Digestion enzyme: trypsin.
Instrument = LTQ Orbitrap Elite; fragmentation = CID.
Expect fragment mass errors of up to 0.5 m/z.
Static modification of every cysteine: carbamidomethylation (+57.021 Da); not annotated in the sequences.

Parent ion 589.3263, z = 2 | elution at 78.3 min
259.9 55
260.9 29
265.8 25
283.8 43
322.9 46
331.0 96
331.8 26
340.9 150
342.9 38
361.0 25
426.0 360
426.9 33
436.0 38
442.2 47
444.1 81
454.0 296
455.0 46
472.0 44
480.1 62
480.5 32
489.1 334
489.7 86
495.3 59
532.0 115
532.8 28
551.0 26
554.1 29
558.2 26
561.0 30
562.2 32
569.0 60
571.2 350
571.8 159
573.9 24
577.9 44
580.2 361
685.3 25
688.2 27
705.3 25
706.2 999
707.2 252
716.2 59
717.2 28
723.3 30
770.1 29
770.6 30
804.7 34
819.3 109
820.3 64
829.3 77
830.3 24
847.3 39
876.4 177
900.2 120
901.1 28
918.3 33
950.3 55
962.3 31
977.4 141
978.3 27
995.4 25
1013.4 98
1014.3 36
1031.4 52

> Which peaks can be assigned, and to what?
331.0 is y3 +AIK, 444.1 is y4 +L, 706.2 is y6 +DF, 819.3 is y7 +I, 876.4 is y8 +G, 977.4 is y9 +T, 489.1 is y9²⁺, 472.0 is b5, 847.3 is b8 +DFL, 918.3 is b9 +A, 426.0 is y4-H2O, 688.2 is y6-H2O, 283.8 is b3-H2O, 340.9 is b4-H2O, 454.0 is b5-H2O, 569.0 is b6-H2O, 716.2 is b7-H2O, 829.3 is b8-H2O, 900.2 is b9-H2O, 1013.4 is b10-H2O, 580.2 is precursor-H2O²⁺, 426.9 is y4-H2O isotope, 455.0 is b5-H2O isotope, 707.2 is y6 isotope, 717.2 is b7-H2O isotope, 820.3 is y7 isotope, 830.3 is b8-H2O isotope, 901.1 is b9-H2O isotope, 978.3 is y9 isotope, 1014.3 is b10-H2O isotope

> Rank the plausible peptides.
EATGIDFLAIK
Conf.: near certain

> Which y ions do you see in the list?
y3, y4, y6, y7, y8 and y9.

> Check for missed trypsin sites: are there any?
There are none.

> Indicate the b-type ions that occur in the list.
b5, b8 and b9.

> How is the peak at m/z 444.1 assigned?
Assignment for m/z 444.1: y4, i.e. the last 4 residues (LAIK), charge 1+.